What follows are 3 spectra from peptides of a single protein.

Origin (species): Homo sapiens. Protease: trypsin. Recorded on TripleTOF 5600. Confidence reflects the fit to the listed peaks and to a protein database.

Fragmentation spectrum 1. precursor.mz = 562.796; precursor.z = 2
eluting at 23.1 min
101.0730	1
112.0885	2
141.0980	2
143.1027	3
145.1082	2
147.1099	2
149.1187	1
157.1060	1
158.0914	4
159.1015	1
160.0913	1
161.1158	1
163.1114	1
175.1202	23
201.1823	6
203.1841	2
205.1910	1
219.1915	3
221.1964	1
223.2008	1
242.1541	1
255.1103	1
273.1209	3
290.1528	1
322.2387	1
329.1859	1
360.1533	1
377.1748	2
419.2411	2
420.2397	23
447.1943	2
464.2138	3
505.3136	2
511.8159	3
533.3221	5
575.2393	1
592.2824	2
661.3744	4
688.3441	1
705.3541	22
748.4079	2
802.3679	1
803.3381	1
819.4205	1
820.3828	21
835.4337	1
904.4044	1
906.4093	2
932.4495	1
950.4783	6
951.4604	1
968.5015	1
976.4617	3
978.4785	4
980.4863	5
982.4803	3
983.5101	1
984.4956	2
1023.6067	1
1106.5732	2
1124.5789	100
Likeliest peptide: [iTRAQ8plex]-DLQSSDR (99%)
Matched peaks:
| m/z | ion |
|---|---|
| 158.0914 | y1-NH3+ |
| 175.1202 | y1+ |
| 273.1209 | y2-NH3+ |
| 360.1533 | y3-NH3+ |
| 377.1748 | y3+ |
| 420.2397 | b1+ |
| 464.2138 | y4+ |
| 533.3221 | b2+ |
| 575.2393 | y5-NH3+ |
| 661.3744 | b3+ |
| 705.3541 | y6+ |
| 748.4079 | b4+ |
| 835.4337 | b5+ |
| 932.4495 | b6-H2O+ |
| 950.4783 | b6+ |
| 1124.5789 | precursor+ |

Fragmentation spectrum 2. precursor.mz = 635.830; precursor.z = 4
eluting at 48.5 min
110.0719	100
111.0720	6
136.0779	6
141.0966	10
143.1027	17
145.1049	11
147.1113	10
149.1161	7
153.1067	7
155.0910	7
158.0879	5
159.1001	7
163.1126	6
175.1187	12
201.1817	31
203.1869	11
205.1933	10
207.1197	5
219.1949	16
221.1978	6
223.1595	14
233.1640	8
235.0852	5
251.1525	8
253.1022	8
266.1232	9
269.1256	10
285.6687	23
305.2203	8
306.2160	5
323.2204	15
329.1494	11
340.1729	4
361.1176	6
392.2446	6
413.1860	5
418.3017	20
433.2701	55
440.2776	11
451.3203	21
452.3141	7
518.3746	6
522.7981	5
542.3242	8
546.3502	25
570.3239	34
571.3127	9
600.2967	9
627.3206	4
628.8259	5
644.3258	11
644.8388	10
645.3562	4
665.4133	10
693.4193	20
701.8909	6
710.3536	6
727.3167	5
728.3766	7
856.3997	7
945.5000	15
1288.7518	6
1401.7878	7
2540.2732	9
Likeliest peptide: [iTRAQ8plex]-LQFHDVAGDIFHQQC[Methylthio]K[iTRAQ8plex] (99%)
Matched peaks:
| m/z | ion |
|---|---|
| 110.0719 | immonium H |
| 418.3017 | b1+ |
| 451.3203 | y1+ |
| 522.7981 | b6++ |
| 546.3502 | b2+ |
| 627.3206 | y7++ |
| 644.3258 | b9++ |
| 665.4133 | a3+ |
| 693.4193 | b3+ |
| 710.3536 | y3-H2O+ |
| 728.3766 | y3+ |
| 945.5000 | b5+ |
| 2540.2732 | precursor+ |

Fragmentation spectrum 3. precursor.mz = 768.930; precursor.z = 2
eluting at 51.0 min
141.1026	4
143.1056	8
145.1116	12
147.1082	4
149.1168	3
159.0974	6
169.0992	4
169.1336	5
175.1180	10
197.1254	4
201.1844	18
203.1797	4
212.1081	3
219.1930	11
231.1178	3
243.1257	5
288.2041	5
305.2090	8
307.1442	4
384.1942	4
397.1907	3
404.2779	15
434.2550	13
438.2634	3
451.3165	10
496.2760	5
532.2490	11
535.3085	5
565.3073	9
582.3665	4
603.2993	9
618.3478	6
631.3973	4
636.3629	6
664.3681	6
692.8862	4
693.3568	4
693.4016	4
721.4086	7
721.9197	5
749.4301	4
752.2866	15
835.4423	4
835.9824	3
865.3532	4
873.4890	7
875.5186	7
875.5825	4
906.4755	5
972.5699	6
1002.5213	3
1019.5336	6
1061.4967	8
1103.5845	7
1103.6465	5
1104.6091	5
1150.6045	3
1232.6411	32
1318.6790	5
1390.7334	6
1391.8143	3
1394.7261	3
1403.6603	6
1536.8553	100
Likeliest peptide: [iTRAQ8plex]-EMVQNLMVLR (99%)
Matched peaks:
| m/z | ion |
|---|---|
| 175.1180 | y1+ |
| 288.2041 | y2+ |
| 434.2550 | b1+ |
| 631.3973 | y5+ |
| 636.3629 | a3+ |
| 664.3681 | b3+ |
| 873.4890 | y7+ |
| 906.4755 | b5+ |
| 972.5699 | y8+ |
| 1002.5213 | b6-NH3+ |
| 1019.5336 | b6+ |
| 1103.5845 | y9+ |
| 1150.6045 | b7+ |
| 1232.6411 | b8-NH3+ |
| 1536.8553 | precursor+ |

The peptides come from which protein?
Glucose-6-phosphate 1-dehydrogenase (G6PD, P11413).

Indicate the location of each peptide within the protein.
DLQSSDR (176-182), EMVQNLMVLR (206-215), LQFHDVAGDIFHQQCK (371-386).

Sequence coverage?
6% of the sequence (33 out of 515 residues).